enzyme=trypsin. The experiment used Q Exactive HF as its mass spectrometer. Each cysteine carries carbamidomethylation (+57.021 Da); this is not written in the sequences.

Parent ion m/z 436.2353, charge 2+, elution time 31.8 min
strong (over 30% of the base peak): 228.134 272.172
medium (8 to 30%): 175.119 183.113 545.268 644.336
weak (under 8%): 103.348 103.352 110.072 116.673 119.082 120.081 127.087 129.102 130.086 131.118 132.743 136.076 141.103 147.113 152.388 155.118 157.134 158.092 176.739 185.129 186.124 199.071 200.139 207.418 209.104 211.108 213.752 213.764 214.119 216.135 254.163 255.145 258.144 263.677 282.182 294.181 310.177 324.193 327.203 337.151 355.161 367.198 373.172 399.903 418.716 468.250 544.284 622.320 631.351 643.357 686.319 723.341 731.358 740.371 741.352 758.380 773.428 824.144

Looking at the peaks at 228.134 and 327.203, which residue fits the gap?
Observed difference: 99.069. Matching residue: valine (V). Residue mass: 99.068.

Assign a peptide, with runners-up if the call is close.
LNVGTN[Deamidated]PR (secure, 99%)

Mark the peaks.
{"158.092": "y1-NH3", "175.119": "y1", "186.124": "internal NV-CO", "200.139": "a2", "211.108": "b2-NH3", "214.119": "internal NV", "228.134": "b2", "254.163": "y2-H2O", "255.145": "y2-NH3", "258.144": "internal VGT", "272.172": "y2", "310.177": "b3-NH3", "327.203": "b3", "367.198": "b4-NH3", "373.172": "internal VGTN[Deamidated]", "468.250": "b5-NH3", "545.268": "y5", "644.336": "y6", "740.371": "y7-H2O", "741.352": "y7-NH3", "758.380": "y7"}

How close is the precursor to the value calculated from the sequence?
theoretical_mz=436.2352; error=+0.1 ppm.

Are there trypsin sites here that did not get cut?
No, none.

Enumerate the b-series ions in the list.
b2 and b3.